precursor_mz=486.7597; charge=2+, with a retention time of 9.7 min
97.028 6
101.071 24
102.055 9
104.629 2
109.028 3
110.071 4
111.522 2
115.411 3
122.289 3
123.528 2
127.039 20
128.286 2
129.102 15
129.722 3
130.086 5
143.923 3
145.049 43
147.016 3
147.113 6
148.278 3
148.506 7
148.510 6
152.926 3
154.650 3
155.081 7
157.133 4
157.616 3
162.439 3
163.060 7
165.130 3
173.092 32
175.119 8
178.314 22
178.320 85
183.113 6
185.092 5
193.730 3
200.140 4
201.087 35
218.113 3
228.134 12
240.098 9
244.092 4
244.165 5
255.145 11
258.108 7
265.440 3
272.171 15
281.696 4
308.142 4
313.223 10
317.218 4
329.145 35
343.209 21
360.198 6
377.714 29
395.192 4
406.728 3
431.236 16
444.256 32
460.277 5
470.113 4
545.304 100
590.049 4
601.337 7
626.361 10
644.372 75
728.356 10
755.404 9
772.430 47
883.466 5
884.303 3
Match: AEQVTTAPR, 0.99
Mods: none; Calculated monoisotopic mass: 971.5036 Da; Precursor error: +1.3 ppm; Share of listed intensity explained: 57%; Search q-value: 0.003; Precursor neutral mass: 971.505 Da; Peptide ends: one end was not made by the enzyme
Fragment assignments: y5 = 545.304 | y6 = 644.372 | y7 = 772.430 | b3 = 329.145 | b2 = 201.087 | y4 = 444.256 | a2 = 173.092 | y7-H2O²⁺ = 377.714 | immonium Q = 101.071 | y3 = 343.209 | y2 = 272.171 | internal-QV = 228.134 | y2-NH3 = 255.145 | y6-H2O = 626.361 | internal-EQ-H2O = 240.098 | y7-NH3 = 755.404 | immonium E = 102.055 | y1 = 175.119 | internal-EQ = 258.108 | y8-H2O = 883.466 | internal-QV-CO = 200.140

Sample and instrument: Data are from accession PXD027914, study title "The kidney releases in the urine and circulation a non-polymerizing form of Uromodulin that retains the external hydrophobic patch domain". Recorded for this sample: organism: Homo sapiens; method: Orbitrap Fusion Lumos, trypsin digest, EThcD. Digestion: trypsin. Dissociation method: HCD.